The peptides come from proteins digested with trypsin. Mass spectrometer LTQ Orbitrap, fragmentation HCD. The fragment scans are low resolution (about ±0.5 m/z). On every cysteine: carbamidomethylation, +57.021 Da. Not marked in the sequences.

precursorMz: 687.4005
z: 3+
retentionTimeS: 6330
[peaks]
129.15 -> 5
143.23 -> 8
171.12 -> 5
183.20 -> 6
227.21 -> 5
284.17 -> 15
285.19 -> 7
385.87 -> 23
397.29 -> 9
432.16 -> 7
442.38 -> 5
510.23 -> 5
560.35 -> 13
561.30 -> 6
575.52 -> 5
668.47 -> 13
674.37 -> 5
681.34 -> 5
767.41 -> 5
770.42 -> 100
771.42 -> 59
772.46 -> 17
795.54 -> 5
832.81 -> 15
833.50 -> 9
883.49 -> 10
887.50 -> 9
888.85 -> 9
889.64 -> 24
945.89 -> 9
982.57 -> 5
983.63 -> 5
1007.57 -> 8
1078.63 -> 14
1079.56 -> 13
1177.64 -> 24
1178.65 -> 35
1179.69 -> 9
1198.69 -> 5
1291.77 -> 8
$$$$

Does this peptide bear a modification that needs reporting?
None to report.

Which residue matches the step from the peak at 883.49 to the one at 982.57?
Here the gap is 99.08, a match for valine (V) with its residue mass of 99.07.

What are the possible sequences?
GLILLTDHSQVIPLQSGLR
Confidence in the match: high

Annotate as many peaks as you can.
171.12 b2, 284.17 b3, 385.87 y7 2+, 397.29 b4, 442.38 y8 2+, 510.23 b5, 560.35 y5, 561.30 y5 iso1, 681.34 p-H2O 3+, 770.42 y7, 771.42 y7 iso1, 832.81 y15 2+, 883.49 y8, 888.85 y16 2+, 945.89 y17 2+, 982.57 y9, 1078.63 b10, 1177.64 b11

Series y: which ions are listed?
y5, y7, y8, y9, y15, y16 and y17.

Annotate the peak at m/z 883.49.
The peak at m/z 883.49 comes from y8, that is, the last 8 residues (IPLQSGLR), charge 1+.

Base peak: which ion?
Peak m/z 770.42 -> y7: the last 7 residues (PLQSGLR), charge 1+.